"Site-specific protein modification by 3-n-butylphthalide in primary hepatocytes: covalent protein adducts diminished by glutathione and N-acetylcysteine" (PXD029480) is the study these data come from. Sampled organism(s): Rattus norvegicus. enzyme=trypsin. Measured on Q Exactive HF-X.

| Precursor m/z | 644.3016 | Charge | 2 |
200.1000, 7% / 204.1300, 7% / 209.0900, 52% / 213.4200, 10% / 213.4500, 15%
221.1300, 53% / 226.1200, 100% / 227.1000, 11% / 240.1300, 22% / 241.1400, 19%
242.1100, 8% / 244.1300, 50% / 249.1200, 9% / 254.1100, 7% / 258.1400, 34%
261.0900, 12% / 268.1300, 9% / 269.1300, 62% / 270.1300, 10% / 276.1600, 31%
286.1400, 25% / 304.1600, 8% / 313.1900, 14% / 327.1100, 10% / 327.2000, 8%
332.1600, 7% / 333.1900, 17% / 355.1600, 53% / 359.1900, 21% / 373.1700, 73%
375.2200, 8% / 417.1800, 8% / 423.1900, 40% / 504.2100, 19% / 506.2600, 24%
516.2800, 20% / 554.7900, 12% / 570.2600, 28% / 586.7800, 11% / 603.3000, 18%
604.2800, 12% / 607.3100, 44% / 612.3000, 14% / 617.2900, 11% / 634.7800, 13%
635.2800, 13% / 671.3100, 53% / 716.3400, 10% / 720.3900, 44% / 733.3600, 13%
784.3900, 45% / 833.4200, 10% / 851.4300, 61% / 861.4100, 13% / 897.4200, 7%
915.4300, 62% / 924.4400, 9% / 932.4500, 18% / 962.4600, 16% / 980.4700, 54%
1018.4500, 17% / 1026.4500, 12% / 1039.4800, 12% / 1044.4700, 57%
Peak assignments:
* 276.1600 = y2
* 423.1900 = y3
* 570.2600 = y4
* 671.3100 = y5
* 784.3900 = y6
* 915.4300 = y7
* 1044.4700 = y8
* 586.7800 = y9(2+)
* 244.1300 = b2
* 373.1700 = b3
* 504.2100 = b4
* 617.2900 = b5
* 258.1400 = y2-H2O
* 359.1900 = y3-CH4SO
* 506.2600 = y4-CH4SO
* 607.3100 = y5-CH4SO
* 720.3900 = y6-CH4SO
* 851.4300 = y7-CH4SO
* 897.4200 = y7-H2O
* 980.4700 = y8-CH4SO
* 1026.4500 = y8-H2O
* 554.7900 = y9-CH4SO(2+)
* 226.1200 = b2-H2O
* 227.1000 = b2-NH3
* 355.1600 = b3-H2O
* 612.3000 = precursor-CH4SO(2+)
* 261.0900 = internal EM
Assignment: DKEMLTFM(ox)EK
Reliability: confident, 99%
Elemental formula: C55H90N12O19S2; Calculated mass: 1286.5887 Da; Explained intensity: 62%; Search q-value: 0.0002; Observed mass: 1286.589 Da